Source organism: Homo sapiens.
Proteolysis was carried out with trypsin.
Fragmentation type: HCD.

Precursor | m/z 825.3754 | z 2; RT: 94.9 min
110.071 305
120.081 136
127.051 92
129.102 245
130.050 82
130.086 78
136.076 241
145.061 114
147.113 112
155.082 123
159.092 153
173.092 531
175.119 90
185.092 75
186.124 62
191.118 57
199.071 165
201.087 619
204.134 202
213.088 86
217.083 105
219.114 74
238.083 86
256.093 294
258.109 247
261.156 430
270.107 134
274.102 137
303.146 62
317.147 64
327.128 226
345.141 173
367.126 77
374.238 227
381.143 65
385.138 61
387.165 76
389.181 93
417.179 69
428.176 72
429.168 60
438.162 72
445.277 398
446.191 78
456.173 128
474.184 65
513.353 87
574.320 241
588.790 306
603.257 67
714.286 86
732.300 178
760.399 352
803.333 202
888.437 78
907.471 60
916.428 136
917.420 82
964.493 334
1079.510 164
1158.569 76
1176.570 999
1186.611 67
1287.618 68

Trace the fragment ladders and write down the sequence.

Neutral mass 1648.736 Da (precursor m/z 825.3754, 2+).

Take water plus a proton (19.018) as the start and read the y series from the C-terminus:
y1 147.113: +128.095 = K
y2 204.134: +57.021 = G
y3 261.156: +57.022 = G
y4 374.238: +113.082 = L/I
y5 445.277: +71.039 = A
y6 574.320: +129.043 = E
y7 760.399: +186.079 = W
y8 907.471: +147.072 = F
y9 964.493: +57.022 = G
y10 1079.510: +115.017 = D
y11 1176.570: +97.060 = P
MH+ minus the last y ion: 473.17 = unidentified residues

b ladder, starting at 1.007 for a proton, read from the N-terminus:
b2 201.087: +200.080 = tentatively A + E, order unknown
b3 258.109: +57.022 = G
b4 345.141: +87.032 = S
b5 474.184: +129.043 = E

Combined: <200.080>GSEPDGFWEALGGK. These steps give only the mass of each gap. L stands for leucine or isoleucine, which have the same mass.

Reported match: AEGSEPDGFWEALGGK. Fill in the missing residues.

- AE: calculated 200.080, observed 200.080
Its calculated mass is 1648.737 Da, and the precursor gives 1648.736.

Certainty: 99%
Peak labels: {"120.081": "imm. F", "127.051": "int. GS-H2O", "129.102": "y1-H2O", "130.086": "y1-NH3", "145.061": "int. GS", "147.113": "y1", "159.092": "imm. W", "173.092": "a2", "185.092": "int. PD-CO", "186.124": "y2-H2O", "199.071": "int. SE-H2O", "201.087": "b2", "204.134": "y2", "213.088": "int. PD", "217.083": "int. SE", "256.093": "int. EGS-H2O", "258.109": "b3", "261.156": "y3", "270.107": "int. PDG", "274.102": "int. EGS", "317.147": "a4", "327.128": "b4-H2O", "345.141": "b4", "374.238": "y4", "387.165": "int. WEA", "417.179": "int. PDGF", "445.277": "y5", "446.191": "a5", "456.173": "b5-H2O", "474.184": "b5", "574.320": "y6", "588.790": "y11++", "603.257": "int. PDGFW", "732.300": "int. PDGFWE", "760.399": "y7", "907.471": "y8", "964.493": "y9", "1079.510": "y10", "1158.569": "y11-H2O", "1176.570": "y11"}